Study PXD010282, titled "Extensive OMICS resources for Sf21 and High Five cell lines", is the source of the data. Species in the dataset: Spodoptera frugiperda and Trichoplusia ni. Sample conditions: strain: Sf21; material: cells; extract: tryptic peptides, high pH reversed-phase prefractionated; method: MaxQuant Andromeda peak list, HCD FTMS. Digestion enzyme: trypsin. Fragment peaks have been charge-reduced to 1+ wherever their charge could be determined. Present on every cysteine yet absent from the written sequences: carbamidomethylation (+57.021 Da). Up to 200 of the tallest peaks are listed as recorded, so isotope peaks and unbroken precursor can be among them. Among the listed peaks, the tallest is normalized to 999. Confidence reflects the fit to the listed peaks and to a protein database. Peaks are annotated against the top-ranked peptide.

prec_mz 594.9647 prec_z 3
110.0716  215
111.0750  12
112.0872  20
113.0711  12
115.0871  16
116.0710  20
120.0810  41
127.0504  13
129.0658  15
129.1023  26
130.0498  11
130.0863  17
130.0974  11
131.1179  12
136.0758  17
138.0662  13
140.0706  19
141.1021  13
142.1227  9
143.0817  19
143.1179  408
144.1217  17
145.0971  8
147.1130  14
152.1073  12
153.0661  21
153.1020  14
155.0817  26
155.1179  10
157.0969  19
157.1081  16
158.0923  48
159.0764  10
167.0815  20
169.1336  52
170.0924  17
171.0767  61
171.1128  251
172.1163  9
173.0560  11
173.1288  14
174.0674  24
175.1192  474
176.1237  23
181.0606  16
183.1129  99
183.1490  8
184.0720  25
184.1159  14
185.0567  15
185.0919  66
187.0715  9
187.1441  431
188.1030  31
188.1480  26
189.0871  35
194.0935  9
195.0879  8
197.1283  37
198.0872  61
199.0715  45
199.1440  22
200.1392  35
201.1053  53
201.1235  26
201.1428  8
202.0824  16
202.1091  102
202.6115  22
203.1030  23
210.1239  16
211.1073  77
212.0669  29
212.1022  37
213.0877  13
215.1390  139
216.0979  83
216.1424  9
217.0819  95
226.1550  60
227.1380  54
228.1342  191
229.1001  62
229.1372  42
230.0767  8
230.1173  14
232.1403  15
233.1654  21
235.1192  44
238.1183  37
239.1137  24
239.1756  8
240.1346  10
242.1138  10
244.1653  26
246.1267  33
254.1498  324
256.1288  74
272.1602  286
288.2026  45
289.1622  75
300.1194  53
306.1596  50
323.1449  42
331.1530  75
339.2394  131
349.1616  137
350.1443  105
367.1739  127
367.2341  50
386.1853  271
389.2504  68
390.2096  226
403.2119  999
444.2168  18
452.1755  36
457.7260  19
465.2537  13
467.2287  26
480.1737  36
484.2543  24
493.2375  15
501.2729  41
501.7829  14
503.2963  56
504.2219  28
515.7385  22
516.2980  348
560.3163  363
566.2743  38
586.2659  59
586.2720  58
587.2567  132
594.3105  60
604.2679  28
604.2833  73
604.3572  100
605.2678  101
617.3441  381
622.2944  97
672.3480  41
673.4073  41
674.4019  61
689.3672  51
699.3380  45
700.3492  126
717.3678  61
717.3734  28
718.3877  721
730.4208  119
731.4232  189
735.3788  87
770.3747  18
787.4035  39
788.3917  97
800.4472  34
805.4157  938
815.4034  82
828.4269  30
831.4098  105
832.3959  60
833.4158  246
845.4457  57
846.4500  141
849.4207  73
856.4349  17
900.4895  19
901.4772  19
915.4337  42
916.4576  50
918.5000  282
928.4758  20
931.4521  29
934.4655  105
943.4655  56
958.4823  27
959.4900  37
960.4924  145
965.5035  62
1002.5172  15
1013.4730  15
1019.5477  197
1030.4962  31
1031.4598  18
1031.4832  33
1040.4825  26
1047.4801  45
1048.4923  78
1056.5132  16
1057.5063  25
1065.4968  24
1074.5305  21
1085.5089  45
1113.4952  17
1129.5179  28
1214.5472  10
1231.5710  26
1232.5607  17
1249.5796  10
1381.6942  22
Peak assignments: 110.0716 (imm. H), 111.0750 (imm. H M+1), 112.0872 (imm. R-NH3), 155.0817 (internal PG), 157.1081 (y1-H2O), 158.0923 (y1-NH3), 159.0764 (internal GT), 175.1192 (y1), 176.1237 (y1 M+1), 185.0919 (internal TT-H2O), 187.1441 (internal TI-CO), 188.1030 (internal NT-CO), 188.1480 (internal TI-CO M+1), 189.0871 (internal TD-CO), 197.1283 (internal TI-H2O), 198.0872 (internal NT-H2O), 199.0715 (internal TD-H2O), 200.1392 (internal IN-CO), 201.1053 (internal PM-CO), 201.1428 (internal IN-CO M+1), 202.1091 (y3²⁺), 202.6115 (y3²⁺ M+1), 203.1030 (internal TT), 212.1022 (b2-H2O), 213.0877 (b2-NH3), 215.1390 (internal TI), 216.0979 (internal NT), 216.1424 (internal TI M+1), 217.0819 (internal TD), 228.1342 (internal IN), 229.1001 (internal PM), 229.1372 (internal IN M+1), 235.1192 (internal HP), 238.1183 (internal PGT-H2O), 239.1137 (internal TH), 254.1498 (internal GTI-H2O), 256.1288 (internal PGT), 272.1602 (internal GTI), 306.1596 (y2), 349.1616 (b3-H2O), 350.1443 (b3-NH3), 367.1739 (b3), 386.1853 (y3-NH3), 403.2119 (y3), 467.2287 (b9-NH3²⁺), 504.2219 (b5-NH3), 516.2980 (y4), 604.2833 (b6-H2O), 605.2678 (b6-NH3), 617.3441 (y5), 622.2944 (b6), 700.3492 (y13-NH3²⁺), 717.3678 (b7-H2O), 718.3877 (y6), 735.3788 (b7), 815.4034 (y7-H2O), 831.4098 (b8-H2O), 832.3959 (b8-NH3), 833.4158 (y7), 849.4207 (b8), 916.4576 (y8-H2O), 934.4655 (y8), 1030.4962 (y9-H2O), 1031.4832 (y9-NH3), 1047.4801 (b10-H2O), 1065.4968 (b10), 1249.5796 (b12-H2O)
Peptide: QTHPGTINTDTTIPMR
Certainty: very strong
Modifications: none
Formula: C74H123N23O26S
Mass error: -0.4 ppm
Matched intensity: 53%
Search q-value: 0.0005
Taxon: Spodoptera frugiperda
Measured neutral mass: 1781.872 Da
Residues the ladder does not order: Q1-H3, P4-T6